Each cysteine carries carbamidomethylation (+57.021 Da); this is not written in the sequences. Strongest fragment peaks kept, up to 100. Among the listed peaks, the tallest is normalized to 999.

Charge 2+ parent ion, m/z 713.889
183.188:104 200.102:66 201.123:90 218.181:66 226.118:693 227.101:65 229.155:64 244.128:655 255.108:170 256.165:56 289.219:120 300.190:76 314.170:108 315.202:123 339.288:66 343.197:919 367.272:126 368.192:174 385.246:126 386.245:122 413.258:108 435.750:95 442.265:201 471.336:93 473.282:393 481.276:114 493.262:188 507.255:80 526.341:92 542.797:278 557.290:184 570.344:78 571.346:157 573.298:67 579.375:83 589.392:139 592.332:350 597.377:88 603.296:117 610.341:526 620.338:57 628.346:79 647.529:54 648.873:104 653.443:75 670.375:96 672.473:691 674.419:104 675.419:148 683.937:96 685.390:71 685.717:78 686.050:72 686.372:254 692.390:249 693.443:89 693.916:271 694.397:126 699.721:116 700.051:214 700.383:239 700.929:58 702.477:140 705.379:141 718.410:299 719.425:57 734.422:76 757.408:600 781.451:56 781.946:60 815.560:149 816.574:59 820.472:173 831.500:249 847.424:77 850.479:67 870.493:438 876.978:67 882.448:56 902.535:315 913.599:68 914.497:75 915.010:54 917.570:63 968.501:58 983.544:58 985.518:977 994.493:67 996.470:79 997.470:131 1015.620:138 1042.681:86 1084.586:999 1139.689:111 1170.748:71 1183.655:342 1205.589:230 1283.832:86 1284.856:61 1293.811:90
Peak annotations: 226.118 [b2-H2O], 244.128 [b2], 314.170 [int. VVD], 315.202 [a3], 343.197 [b3], 435.750 [y7(2+)], 442.265 [b4], 473.282 [y4], 493.262 [y8(2+)], 542.797 [y9(2+)], 557.290 [b5], 592.332 [y10(2+)], 610.341 [y5], 648.873 [y11(2+)], 670.375 [b6], 705.379 [precursor-NH3(2+)], 757.408 [y6], 870.493 [y7], 968.501 [y8-NH3], 985.518 [y8], 1084.586 [y9], 1183.655 [y10]
Suggested sequence: [Carbamyl]-SIVVDLFHGQLR
Confidence: secure, 99%
Lower-ranked matches: nothing close
PTMs: carbamylation on the N-terminus | Theoretical neutral mass: 1425.7728 Da | Matched intensity: 48% | Backbone bonds with an ion: 8 of 11 | Protein: Ubiquitin carboxyl-terminal hydrolase 32 (USP32, Q8NFA0) | Species: Homo sapiens | Observed mass: 1425.763 Da | Stretches of unproven order: G9-R12

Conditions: The sample was sourced from Homo sapiens. Sample conditions: strain: BT-474; material: cultured breast cancer cells; extract: full proteome, hydrophilic strong anion exchange fractionation; fraction: 7. Protein cleavage by trypsin. Acquired with HCD fragmentation.